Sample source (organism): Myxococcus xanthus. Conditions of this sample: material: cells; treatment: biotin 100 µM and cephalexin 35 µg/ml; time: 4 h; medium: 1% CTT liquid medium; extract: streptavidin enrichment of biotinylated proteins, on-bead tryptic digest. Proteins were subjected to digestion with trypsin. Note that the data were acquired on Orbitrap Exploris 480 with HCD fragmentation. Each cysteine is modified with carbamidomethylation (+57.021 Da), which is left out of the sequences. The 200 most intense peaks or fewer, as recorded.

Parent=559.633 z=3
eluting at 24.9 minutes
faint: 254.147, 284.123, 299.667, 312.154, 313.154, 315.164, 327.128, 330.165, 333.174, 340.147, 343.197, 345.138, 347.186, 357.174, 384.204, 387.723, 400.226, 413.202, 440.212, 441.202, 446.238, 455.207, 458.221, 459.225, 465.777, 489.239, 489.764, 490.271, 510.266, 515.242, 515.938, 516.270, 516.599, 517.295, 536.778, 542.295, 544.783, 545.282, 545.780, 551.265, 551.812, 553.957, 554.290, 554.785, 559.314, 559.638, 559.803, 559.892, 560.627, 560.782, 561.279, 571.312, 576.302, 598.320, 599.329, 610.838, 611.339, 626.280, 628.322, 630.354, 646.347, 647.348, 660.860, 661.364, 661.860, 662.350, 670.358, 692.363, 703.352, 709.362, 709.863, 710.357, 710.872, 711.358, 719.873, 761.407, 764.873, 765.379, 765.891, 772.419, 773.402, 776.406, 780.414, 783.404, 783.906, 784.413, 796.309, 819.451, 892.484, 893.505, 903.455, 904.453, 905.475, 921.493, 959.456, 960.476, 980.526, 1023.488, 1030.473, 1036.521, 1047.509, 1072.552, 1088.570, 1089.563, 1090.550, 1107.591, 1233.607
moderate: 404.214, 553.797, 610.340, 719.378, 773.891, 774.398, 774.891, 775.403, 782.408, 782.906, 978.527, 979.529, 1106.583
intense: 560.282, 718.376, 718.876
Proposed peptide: LQDTIQGFKEIAEGK
Reliability: 99%
Other contenders: none
Modifications: none | Elemental formula: C74H121N19O25 | Cleavages seen: 13 of 14 | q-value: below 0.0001 | From protein: ATP synthase subunit beta (atpD, Q1CX36) | Residues: 439-453 | Organism: Myxococcus xanthus | Order not fixed by the main ion series: E13-G14
Fragment ions:
m/z 333.174: y3
m/z 404.214: y4
m/z 517.295: y5
m/z 646.347: y6
m/z 387.723: y7 2+
m/z 921.493: y8
m/z 978.527: y9
m/z 489.764: y9 2+
m/z 1106.583: y10
m/z 553.797: y10 2+
m/z 610.340: y11 2+
m/z 660.860: y12 2+
m/z 718.376: y13 2+
m/z 782.408: y14 2+
m/z 357.174: b3
m/z 458.221: b4
m/z 571.312: b5
m/z 903.455: b8
m/z 765.891: b14 2+
m/z 315.164: y3-H2O
m/z 628.322: y6-H2O
m/z 1088.570: y10-H2O
m/z 1089.563: y10-NH3
m/z 544.783: y10-H2O 2+
m/z 545.282: y10-NH3 2+
m/z 709.362: y13-H2O 2+
m/z 709.863: y13-NH3 2+
m/z 773.402: y14-H2O 2+
m/z 773.891: y14-NH3 2+
m/z 340.147: b3-NH3
m/z 440.212: b4-H2O
m/z 441.202: b4-NH3
m/z 554.290: b5-NH3
m/z 553.957: precursor-NH3 3+
m/z 312.154: internal DTI-H2O
m/z 327.128: internal QDT-H2O
m/z 330.165: internal DTI
m/z 343.197: internal TIQ
m/z 345.138: internal QDT
m/z 446.238: internal IQGF
m/z 313.154: internal DTI-H2O isotope
m/z 545.780: y10-NH3 2+ isotope
m/z 610.838: y11 2+ isotope
m/z 611.339: y11 2+ 2nd isotope
m/z 647.348: y6 isotope
m/z 661.364: y12 2+ isotope
m/z 718.876: y13 2+ isotope
m/z 719.378: y13 2+ 2nd isotope
m/z 774.398: y14-NH3 2+ isotope
m/z 782.906: y14 2+ isotope
m/z 783.404: y14 2+ 2nd isotope
m/z 783.906: y14 2+ 3rd isotope
m/z 904.453: b8 isotope
m/z 979.529: y9 isotope
m/z 980.526: y9 2nd isotope
m/z 1107.591: y10 isotope